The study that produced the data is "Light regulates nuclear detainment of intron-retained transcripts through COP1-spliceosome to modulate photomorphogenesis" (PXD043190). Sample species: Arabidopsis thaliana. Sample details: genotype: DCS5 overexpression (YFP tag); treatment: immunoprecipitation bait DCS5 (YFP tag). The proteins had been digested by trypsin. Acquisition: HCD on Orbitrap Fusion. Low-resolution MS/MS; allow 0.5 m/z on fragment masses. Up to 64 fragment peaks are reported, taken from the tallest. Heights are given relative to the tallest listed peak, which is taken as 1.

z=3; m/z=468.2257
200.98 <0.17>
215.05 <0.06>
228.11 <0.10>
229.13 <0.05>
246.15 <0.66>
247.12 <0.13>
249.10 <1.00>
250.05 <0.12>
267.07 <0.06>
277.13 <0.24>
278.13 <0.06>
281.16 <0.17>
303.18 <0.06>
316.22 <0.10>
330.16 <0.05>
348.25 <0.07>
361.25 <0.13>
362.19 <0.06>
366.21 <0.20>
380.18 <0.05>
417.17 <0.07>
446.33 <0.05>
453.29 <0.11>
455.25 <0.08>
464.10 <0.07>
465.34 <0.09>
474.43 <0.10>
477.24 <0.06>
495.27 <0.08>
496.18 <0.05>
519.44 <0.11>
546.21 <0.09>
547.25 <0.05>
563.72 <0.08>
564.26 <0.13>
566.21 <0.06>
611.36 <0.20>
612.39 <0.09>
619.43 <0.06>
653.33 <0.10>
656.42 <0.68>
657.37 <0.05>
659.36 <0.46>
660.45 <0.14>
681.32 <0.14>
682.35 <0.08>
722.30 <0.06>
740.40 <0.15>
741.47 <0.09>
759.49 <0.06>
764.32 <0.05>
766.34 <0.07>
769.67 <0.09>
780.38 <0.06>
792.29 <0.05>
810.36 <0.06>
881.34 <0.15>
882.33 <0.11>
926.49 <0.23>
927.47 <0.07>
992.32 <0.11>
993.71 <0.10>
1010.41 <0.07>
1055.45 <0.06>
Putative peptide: FEAEWEHIDVK
Probability: 0.99
Alternative assignments: n/a
Formula: C65H91N15O20
Precursor error: -0.9 ppm
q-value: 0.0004
Fragment matches:
- 249.10: a(2)
- 246.15: y(2)
- 277.13: b(2)
- 926.49: y(7)
- 611.36: y(5)
- 740.40: y(6)
- 564.26: y(9) 2+
- 361.25: y(3)
- 519.44: y(8)-H2O 2+
- 228.11: y(2)-H2O
- 474.43: y(4)
- 465.34: b(7) 2+
- 741.47: y(6) 13C
- 612.39: y(5) 13C
- 348.25: b(3)
- 927.47: y(7) 13C
- 1055.45: y(8)
- 477.24: b(4)
- 330.16: b(3)-H2O
- 792.29: b(6)